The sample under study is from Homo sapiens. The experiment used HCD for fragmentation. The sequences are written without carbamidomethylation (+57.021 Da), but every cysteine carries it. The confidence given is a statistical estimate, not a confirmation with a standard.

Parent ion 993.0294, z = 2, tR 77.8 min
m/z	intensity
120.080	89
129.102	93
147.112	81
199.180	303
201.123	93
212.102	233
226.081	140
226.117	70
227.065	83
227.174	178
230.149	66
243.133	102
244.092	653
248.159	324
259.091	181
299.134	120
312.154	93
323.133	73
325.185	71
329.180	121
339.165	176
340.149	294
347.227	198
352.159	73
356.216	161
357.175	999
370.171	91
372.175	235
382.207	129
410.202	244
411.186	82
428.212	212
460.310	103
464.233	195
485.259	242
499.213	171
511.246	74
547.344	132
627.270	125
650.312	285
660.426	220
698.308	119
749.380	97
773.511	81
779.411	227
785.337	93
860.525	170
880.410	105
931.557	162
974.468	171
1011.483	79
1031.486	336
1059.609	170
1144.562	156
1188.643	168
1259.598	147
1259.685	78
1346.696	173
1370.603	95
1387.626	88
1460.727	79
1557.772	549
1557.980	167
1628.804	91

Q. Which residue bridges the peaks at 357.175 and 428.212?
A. The spacing comes out at 71.037. That corresponds to alanine (A), residue mass 71.037.

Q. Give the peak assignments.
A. 147.112 is y1 +K, 248.159 is y2 +T, 347.227 is y3 +V, 460.310 is y4 +L, 547.344 is y5 +S, 660.426 is y6 +L, 773.511 is y7 +I, 244.092 is b2 +QD, 357.175 is b3 +L, 428.212 is b4 +A, 129.102 is y1-H2O, 230.149 is y2-H2O, 226.081 is b2-H2O, 227.065 is b2-NH3, 339.165 is b3-H2O, 340.149 is b3-NH3, 410.202 is b4-H2O, 411.186 is b4-NH3, 329.180 is a3, 299.134 is int PNS, 370.171 is int APNS, 499.213 is int PNSAE, 627.270 is int PNSAEQ

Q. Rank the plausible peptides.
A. QDLAPNSAEQASILSLVTK
Estimated confidence: 99%